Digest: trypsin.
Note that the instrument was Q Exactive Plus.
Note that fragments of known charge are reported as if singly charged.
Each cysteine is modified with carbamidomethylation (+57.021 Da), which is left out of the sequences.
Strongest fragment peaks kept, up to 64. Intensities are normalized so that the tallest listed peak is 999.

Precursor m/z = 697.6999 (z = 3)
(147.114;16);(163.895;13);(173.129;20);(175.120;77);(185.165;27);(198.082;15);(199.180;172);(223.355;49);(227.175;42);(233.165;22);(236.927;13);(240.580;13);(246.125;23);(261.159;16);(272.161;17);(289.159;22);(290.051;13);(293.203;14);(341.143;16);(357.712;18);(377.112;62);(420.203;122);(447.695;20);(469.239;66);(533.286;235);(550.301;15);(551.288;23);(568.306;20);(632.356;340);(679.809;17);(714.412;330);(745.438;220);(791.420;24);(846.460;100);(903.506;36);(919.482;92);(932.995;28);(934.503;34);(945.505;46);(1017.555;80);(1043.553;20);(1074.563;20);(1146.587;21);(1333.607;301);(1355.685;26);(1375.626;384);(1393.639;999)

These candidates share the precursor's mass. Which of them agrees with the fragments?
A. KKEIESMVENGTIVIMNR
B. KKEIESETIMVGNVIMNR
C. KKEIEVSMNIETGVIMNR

Answer A: KKEIESMVENGTIVIMNR.

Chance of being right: 0.99
Interpreted peaks:
632.36  y5
533.29  y4
745.44  y6
420.20  y3
1017.56  y9
175.12  y1
945.51  b8
903.51  y8
289.16  y2
1146.59  y10
1074.56  b9
272.16  int(GTI)